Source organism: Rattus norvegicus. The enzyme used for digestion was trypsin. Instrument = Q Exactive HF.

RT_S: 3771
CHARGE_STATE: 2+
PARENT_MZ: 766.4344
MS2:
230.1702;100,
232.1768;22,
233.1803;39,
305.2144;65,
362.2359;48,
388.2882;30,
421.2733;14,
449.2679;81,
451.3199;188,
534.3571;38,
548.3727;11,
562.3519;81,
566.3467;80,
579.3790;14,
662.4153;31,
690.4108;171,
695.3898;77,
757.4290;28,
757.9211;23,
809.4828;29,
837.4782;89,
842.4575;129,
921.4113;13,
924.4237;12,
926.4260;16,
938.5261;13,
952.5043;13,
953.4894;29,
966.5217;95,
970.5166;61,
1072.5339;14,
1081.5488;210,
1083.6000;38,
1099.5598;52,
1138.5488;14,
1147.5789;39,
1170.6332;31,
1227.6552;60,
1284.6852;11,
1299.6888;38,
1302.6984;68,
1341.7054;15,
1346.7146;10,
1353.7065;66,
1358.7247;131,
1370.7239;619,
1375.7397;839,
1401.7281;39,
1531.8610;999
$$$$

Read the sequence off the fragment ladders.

The precursor has m/z 766.4344 and charge 2+, which gives a neutral mass of 1530.854 Da.

Start at 19.018 (water plus a proton) and follow the y series from the C-terminus:
y1 451.3199: +432.3021 = K(+304.21)
y2 566.3467: +115.0268 = D
y3 695.3898: +129.0431 = E
y4 842.4575: +147.0677 = F
y5 970.5166: +128.0591 = Q
y6 1083.6000: +113.0834 = L/I
y7 1170.6332: +87.0332 = S
End of the y ladder to MH+: 361.23 = G with the terminal +304.21

b fragments, read from the N-terminus, starting with one proton (1.007):
b1 362.2359: +361.2286 = G with the terminal +304.21
b2 449.2679: +87.0320 = S
b3 562.3519: +113.0840 = L/I
b4 690.4108: +128.0589 = Q
b5 837.4782: +147.0674 = F
b6 966.5217: +129.0435 = E
b7 1081.5488: +115.0271 = D
Last b ion to whole peptide (MH+, less water): 432.30 = K(+304.21)

The matching sequence is (+304.21)-GSLQFEDK(+304.21), which has a calculated mass of 1530.854 Da. Caveat: nothing in these steps tells L from I.

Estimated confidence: 99%
Fragment assignments:
305.2144 intact tag
362.2359 b1
421.2733 a2
449.2679 b2
451.3199 y1
534.3571 a3
562.3519 b3
566.3467 y2
662.4153 a4
690.4108 b4
695.3898 y3
757.4290 p-H2O++
757.9211 p-NH3++
809.4828 a5
837.4782 b5
842.4575 y4
938.5261 a6
952.5043 y5-H2O
953.4894 y5-NH3
966.5217 b6
970.5166 y5
1081.5488 b7
1083.6000 y6
1170.6332 y7
1531.8610 p